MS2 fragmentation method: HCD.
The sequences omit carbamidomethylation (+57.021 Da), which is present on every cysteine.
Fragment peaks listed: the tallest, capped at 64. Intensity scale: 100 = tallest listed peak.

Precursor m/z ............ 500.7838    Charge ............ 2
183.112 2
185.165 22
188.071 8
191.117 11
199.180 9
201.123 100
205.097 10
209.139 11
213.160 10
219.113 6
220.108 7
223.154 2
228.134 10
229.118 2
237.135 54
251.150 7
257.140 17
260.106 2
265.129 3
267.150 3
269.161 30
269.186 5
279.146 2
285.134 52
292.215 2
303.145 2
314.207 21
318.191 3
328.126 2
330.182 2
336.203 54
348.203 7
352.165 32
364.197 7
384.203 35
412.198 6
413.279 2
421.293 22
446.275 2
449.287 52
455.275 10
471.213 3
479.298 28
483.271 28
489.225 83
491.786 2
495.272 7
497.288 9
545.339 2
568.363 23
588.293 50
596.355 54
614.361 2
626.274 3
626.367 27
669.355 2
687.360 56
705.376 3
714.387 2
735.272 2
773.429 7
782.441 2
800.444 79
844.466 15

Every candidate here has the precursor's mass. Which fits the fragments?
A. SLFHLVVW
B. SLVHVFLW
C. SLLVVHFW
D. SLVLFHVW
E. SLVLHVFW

Answer: C (SLLVVHFW).

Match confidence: almost certain, 99%
Marked peaks:
183.112 b2-18
201.123 b2
205.097 y1
314.207 b3
336.203 internal-VVH
352.165 y2
384.203 internal-VHF
413.279 b4
449.287 internal-LVVH
471.213 y3-18
483.271 internal-VVHF
489.225 y3
588.293 y4
687.360 y5
800.444 y6